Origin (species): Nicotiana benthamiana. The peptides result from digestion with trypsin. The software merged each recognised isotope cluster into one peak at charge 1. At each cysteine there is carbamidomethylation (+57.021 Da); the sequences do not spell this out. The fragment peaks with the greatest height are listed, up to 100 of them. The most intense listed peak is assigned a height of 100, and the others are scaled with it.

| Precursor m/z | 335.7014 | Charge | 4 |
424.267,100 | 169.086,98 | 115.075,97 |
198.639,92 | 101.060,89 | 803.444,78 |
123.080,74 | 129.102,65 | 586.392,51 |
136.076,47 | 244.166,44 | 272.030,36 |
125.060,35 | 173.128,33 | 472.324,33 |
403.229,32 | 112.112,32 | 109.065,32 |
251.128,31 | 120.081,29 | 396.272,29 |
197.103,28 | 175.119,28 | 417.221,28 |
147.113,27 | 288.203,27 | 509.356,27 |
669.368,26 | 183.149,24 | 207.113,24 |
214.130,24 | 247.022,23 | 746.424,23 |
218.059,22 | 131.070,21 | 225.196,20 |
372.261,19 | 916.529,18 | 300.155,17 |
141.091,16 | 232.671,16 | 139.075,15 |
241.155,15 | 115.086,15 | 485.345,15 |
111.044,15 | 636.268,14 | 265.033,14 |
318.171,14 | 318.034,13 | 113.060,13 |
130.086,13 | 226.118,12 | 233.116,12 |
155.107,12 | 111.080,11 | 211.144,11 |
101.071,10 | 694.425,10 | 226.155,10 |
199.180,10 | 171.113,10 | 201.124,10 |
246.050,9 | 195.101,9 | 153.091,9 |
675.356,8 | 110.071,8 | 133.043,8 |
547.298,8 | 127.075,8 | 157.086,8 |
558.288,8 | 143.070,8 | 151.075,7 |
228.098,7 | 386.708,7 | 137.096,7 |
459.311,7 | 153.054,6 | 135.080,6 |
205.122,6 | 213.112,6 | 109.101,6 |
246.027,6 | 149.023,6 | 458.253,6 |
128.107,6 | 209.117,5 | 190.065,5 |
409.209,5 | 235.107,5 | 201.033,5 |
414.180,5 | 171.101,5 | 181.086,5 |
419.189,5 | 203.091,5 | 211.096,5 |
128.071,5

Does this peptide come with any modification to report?
No, none to report.

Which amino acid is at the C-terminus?
K (lysine).

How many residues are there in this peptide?
It contains 12 residues.

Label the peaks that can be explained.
{"y1 +K": 147.11, "y2 +P": 244.17, "y3 +K": 372.26, "y4 +I": 485.35, "y5 +T": 586.39, "y6 +C": 746.42, "y7 +G": 803.44, "y8 +L": 916.53, "b2 +GR": 214.13, "b4 +PL": 424.27, "y1-H2O": 129.10, "y1-NH3": 130.09, "y2-H2O": 226.16, "b2-NH3": 197.10, "a4": 396.27, "immonium C(cam)": 133.04}

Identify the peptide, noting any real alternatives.
GRPLLGCTIKPK - very high, 99%

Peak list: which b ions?
b2 and b4.